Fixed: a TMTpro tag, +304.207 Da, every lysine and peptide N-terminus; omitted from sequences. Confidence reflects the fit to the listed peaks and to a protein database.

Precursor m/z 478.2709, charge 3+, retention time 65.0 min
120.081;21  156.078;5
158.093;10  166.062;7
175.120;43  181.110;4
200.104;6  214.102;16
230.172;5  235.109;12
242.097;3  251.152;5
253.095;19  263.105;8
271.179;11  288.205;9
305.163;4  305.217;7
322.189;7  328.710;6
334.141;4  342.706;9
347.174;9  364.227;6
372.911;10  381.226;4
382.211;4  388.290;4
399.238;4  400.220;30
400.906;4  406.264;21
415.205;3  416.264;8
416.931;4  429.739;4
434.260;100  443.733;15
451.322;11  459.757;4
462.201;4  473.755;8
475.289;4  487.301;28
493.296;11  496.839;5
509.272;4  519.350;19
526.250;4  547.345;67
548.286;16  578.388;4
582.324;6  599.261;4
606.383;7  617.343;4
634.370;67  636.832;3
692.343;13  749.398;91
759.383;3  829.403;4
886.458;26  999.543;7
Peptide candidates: {"EIHDFAQLR": 0.99}
PTMs: only the fixed ones
Molecular formula: C58[13C]7H102N16[15N]2O18
Calculated mass: 1431.7795 Da
Precursor error: +7.9 ppm
Share of listed intensity explained: 77%
Cleavages seen: 8 of 8
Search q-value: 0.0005
From protein: Paladin (Pald1, P70261)
Residues the ladder does not order: none
Fragment ions: 120.081 -> immonium F | 158.093 -> y1-NH3 | 175.120 -> y1 | 200.104 -> internal-AQ | 235.109 -> internal-DF-CO | 251.152 -> internal-IH | 253.095 -> internal-HD | 263.105 -> internal-DF | 271.179 -> y2-NH3 | 288.205 -> y2 | 305.217 -> intact tag | 334.141 -> internal-DFA | 342.706 -> b3^2+ | 347.174 -> internal-FAQ | 399.238 -> y3-NH3 | 400.220 -> b4^2+ | 406.264 -> a1 | 416.264 -> y3 | 434.260 -> b1 | 443.733 -> y7^2+ | 462.201 -> internal-DFAQ | 473.755 -> b5^2+ | 487.301 -> y4 | 509.272 -> b6^2+ | 519.350 -> a2 | 547.345 -> b2 | 617.343 -> y5-NH3 | 634.370 -> y5 | 749.398 -> y6 | 886.458 -> y7 | 999.543 -> y8

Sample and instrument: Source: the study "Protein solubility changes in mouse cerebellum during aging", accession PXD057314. The sample was taken from Mus musculus. The study examines how protein solubility in mouse cerebellum changes with age, profiling soluble and insoluble (insolubilome) tissue fractions. Samples were pooled in one 18-plex TMT set, and each run is one basic pH reverse phase fraction of that pooled mix. The peptides come from proteins digested with trypsin. Fragmentation by HCD; spectra measured on Orbitrap Exploris 480.